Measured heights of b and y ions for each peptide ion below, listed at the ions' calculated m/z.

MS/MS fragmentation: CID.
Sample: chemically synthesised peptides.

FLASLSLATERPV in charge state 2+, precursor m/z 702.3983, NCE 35
mz 215.1390 intens 20 (y2), mz 261.1598 intens 5 (b2), mz 332.1969 intens 3 (b3), mz 371.2401 intens 13 (y3), mz 419.2289 intens 2 (b4), mz 500.2827 intens 15 (y4), mz 532.3130 intens 8 (b5), mz 572.3220 intens 2 (y11^2+),
mz 595.3324 intens 29 (b11^2+), mz 601.3304 intens 34 (y5), mz 619.3450 intens 5 (b6), mz 643.8588 intens 26 (b12^2+), mz 672.3675 intens 35 (y6), mz 732.4291 intens 5 (b7), mz 785.4516 intens 20 (y7), mz 803.4662 intens 7 (b8),
mz 872.4836 intens 30 (y8), mz 904.5139 intens 4 (b9), mz 985.5677 intens 5 (y9), mz 1033.5564 intens 5 (b10), mz 1072.5997 intens 7 (y10), mz 1143.6368 intens 9 (y11), mz 1189.6576 intens 100 (b11)

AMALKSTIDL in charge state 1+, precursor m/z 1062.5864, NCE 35
mz 387.2061 intens 12 (b4), mz 515.3010 intens 13 (b5), mz 548.2926 intens 1 (y5), mz 602.3331 intens 21 (b6), mz 676.3876 intens 17 (y6), mz 703.3807 intens 14 (b7), mz 789.4716 intens 13 (y7), mz 816.4648 intens 100 (b8),
mz 860.5088 intens 13 (y8), mz 931.4918 intens 95 (b9), mz 991.5493 intens 2 (y9)

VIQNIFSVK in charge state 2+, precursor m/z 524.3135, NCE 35
mz 213.1598 intens 21 (b2), mz 246.1812 intens 2 (y2), mz 333.2133 intens 13 (y3), mz 341.2183 intens 11 (b3), mz 418.2372 intens 33 (y7^2+), mz 455.2613 intens 3 (b4), mz 474.7793 intens 12 (y8^2+), mz 480.2816 intens 19 (y4),
mz 568.3453 intens 9 (b5), mz 593.3657 intens 4 (y5), mz 707.4086 intens 32 (y6), mz 715.4138 intens 9 (b6), mz 802.4457 intens 2 (b7), mz 835.4672 intens 100 (y7), mz 901.5142 intens 19 (b8), mz 948.5513 intens 2 (y8)

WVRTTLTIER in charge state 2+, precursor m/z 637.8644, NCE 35
mz 286.1550 intens 7 (b2), mz 304.1616 intens 5 (y2), mz 417.2456 intens 7 (y3), mz 429.7452 intens 2 (b7^2+), mz 442.2561 intens 18 (b3), mz 495.2906 intens 12 (y8^2+), mz 518.2933 intens 16 (y4), mz 543.3038 intens 9 (b4),
mz 544.8248 intens 11 (y9^2+), mz 550.8086 intens 4 (b9^2+), mz 631.3774 intens 16 (y5), mz 644.3515 intens 2 (b5), mz 732.4250 intens 26 (y6), mz 757.4355 intens 18 (b6), mz 833.4727 intens 74 (y7), mz 858.4832 intens 26 (b7),
mz 971.5673 intens 35 (b8), mz 989.5738 intens 2 (y8), mz 1100.6099 intens 100 (b9)

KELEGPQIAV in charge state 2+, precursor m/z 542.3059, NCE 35
mz 189.1234 intens 12 (y2), mz 258.1448 intens 1 (b2), mz 302.2074 intens 4 (y3), mz 371.2289 intens 11 (b3), mz 391.7058 intens 2 (b7^2+), mz 448.2478 intens 36 (b8^2+), mz 483.7664 intens 100 (b9^2+), mz 500.2715 intens 30 (b4),
mz 527.3188 intens 4 (y5), mz 557.2930 intens 4 (b5), mz 584.3402 intens 17 (y6), mz 654.3457 intens 2 (b6), mz 713.3828 intens 9 (y7), mz 782.4043 intens 15 (b7), mz 826.4669 intens 3 (y8), mz 895.4883 intens 47 (b8),
mz 966.5255 intens 16 (b9)

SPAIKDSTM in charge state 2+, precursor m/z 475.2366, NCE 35
mz 150.0583 intens 17 (y1), mz 185.0921 intens 27 (b2), mz 251.1060 intens 7 (y2), mz 256.1292 intens 39 (b3), mz 338.1380 intens 1 (y3), mz 369.2133 intens 29 (b4), mz 383.1942 intens 17 (y7^2+), mz 400.7111 intens 5 (b8^2+),
mz 431.7206 intens 100 (y8^2+), mz 453.1650 intens 6 (y4), mz 497.3082 intens 3 (b5), mz 581.2599 intens 85 (y5), mz 612.3351 intens 3 (b6), mz 694.3440 intens 49 (y6), mz 699.3672 intens 9 (b7), mz 765.3811 intens 81 (y7),
mz 800.4149 intens 44 (b8), mz 862.4339 intens 1 (y8)

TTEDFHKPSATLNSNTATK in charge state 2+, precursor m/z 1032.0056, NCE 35
mz 420.2453 intens 1 (y4), mz 621.3203 intens 2 (y6), mz 666.8595 intens 3 (y13^2+), mz 731.2995 intens 18 (b6), mz 735.3632 intens 6 (y7), mz 808.9232 intens 8 (y15^2+), mz 848.4472 intens 3 (y8), mz 859.3945 intens 46 (b7),
mz 866.4366 intens 4 (y16^2+), mz 872.9105 intens 1 (b16^2+), mz 908.4290 intens 4 (b17^2+), mz 930.9579 intens 3 (y17^2+), mz 949.4949 intens 8 (y9), mz 958.9529 intens 4 (b18^2+), mz 1020.5320 intens 2 (y10), mz 1107.5641 intens 1 (y11),
mz 1114.5164 intens 2 (b10), mz 1204.6168 intens 100 (y12), mz 1215.5641 intens 2 (b11), mz 1328.6481 intens 2 (b12), mz 1332.7118 intens 20 (y13), mz 1442.6910 intens 2 (b13), mz 1469.7706 intens 5 (y14)

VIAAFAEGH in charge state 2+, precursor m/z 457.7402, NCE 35
mz 156.0768 intens 8 (y1), mz 213.1598 intens 37 (b2), mz 284.1969 intens 11 (b3), mz 316.1454 intens 2 (y6^2+), mz 342.1408 intens 25 (y3), mz 351.6639 intens 3 (y7^2+), mz 355.2340 intens 15 (b4), mz 408.2060 intens 4 (y8^2+),
mz 413.1779 intens 20 (y4), mz 502.3024 intens 9 (b5), mz 560.2463 intens 23 (y5), mz 573.3395 intens 9 (b6), mz 631.2834 intens 17 (y6), mz 702.3821 intens 100 (b7), mz 759.4036 intens 3 (b8)

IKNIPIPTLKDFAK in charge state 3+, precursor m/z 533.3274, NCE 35
mz 183.1128 intens 4 (y3^2+), mz 218.1499 intens 2 (y2), mz 242.1863 intens 11 (b2), mz 283.6867 intens 3 (b5^2+), mz 340.2287 intens 3 (b6^2+), mz 356.2292 intens 6 (b3), mz 361.2158 intens 1 (y6^2+), mz 365.2183 intens 9 (y3),
mz 388.7551 intens 2 (b7^2+), mz 411.7396 intens 2 (y7^2+), mz 439.2789 intens 3 (b8^2+), mz 460.2660 intens 59 (y8^2+), mz 469.3133 intens 16 (b4), mz 480.2453 intens 5 (y4), mz 495.8210 intens 30 (b9^2+), mz 516.8080 intens 10 (y9^2+),
mz 559.8684 intens 2 (b10^2+), mz 565.3344 intens 78 (y10^2+), mz 566.3661 intens 13 (b5), mz 608.3402 intens 8 (y5), mz 617.3819 intens 14 (b11^2+), mz 621.8765 intens 26 (y11^2+), mz 678.8979 intens 75 (y12^2+), mz 679.4501 intens 100 (b6),
mz 690.9161 intens 2 (b12^2+), mz 721.4243 intens 6 (y6), mz 726.4347 intens 11 (b13^2+), mz 742.9454 intens 13 (y13^2+), mz 822.4720 intens 4 (y7), mz 919.5247 intens 25 (y8), mz 1129.6616 intens 11 (y10)

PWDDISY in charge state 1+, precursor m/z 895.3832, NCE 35
mz 284.1393 intens 12 (b2), mz 382.1973 intens 2 (y3), mz 399.1663 intens 53 (b3), mz 514.1932 intens 100 (b4), mz 612.2512 intens 2 (y5), mz 627.2773 intens 93 (b5), mz 714.3093 intens 69 (b6), mz 798.3304 intens 3 (y6)

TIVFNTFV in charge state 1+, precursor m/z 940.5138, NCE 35
mz 314.2074 intens 4 (b3), mz 366.2024 intens 2 (y3), mz 461.2758 intens 8 (b4), mz 480.2453 intens 17 (y4), mz 575.3188 intens 15 (b5), mz 627.3137 intens 60 (y5), mz 676.3665 intens 69 (b6), mz 726.3821 intens 40 (y6),
mz 823.4349 intens 100 (b7)

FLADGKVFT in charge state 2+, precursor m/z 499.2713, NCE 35
mz 261.1598 intens 44 (b2), mz 267.1339 intens 4 (y2), mz 332.1969 intens 8 (b3), mz 333.6765 intens 2 (y6^2+), mz 425.7371 intens 6 (y8^2+), mz 439.7422 intens 6 (b8^2+), mz 447.2238 intens 6 (b4), mz 551.3188 intens 9 (y5),
mz 632.3402 intens 2 (b6), mz 666.3457 intens 17 (y6), mz 731.4086 intens 7 (b7), mz 737.3828 intens 100 (y7), mz 850.4669 intens 2 (y8), mz 878.4771 intens 15 (b8)

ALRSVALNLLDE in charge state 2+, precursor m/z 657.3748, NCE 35
mz 263.0874 intens 24 (y2), mz 341.2296 intens 11 (b3), mz 356.2292 intens 8 (b7^2+), mz 376.1714 intens 15 (y3), mz 413.2507 intens 7 (b8^2+), mz 428.2616 intens 4 (b4), mz 469.7927 intens 56 (b9^2+), mz 489.2555 intens 14 (y4),
mz 526.3348 intens 34 (b10^2+), mz 527.3300 intens 24 (b5), mz 565.3142 intens 3 (y10^2+), mz 583.8482 intens 100 (b11^2+), mz 598.3671 intens 22 (b6), mz 603.2985 intens 29 (y5), mz 621.8563 intens 4 (y11^2+), mz 711.4512 intens 51 (b7),
mz 716.3825 intens 13 (y6), mz 787.4196 intens 10 (y7), mz 825.4941 intens 34 (b8), mz 886.4880 intens 3 (y8), mz 938.5782 intens 57 (b9), mz 973.5201 intens 4 (y9), mz 1051.6622 intens 66 (b10), mz 1129.6212 intens 2 (y10),
mz 1166.6892 intens 6 (b11)

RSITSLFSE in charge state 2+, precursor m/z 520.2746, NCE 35
mz 148.0604 intens 2 (y1), mz 235.0925 intens 45 (y2), mz 329.6978 intens 1 (b6^2+), mz 357.2245 intens 4 (b3), mz 382.1609 intens 25 (y3), mz 403.2320 intens 7 (b7^2+), mz 446.7480 intens 29 (b8^2+), mz 458.2722 intens 7 (b4),
mz 495.2449 intens 5 (y4), mz 545.3042 intens 5 (b5), mz 582.2770 intens 5 (y5), mz 658.3882 intens 46 (b6), mz 683.3246 intens 3 (y6), mz 805.4567 intens 100 (b7), mz 892.4887 intens 34 (b8)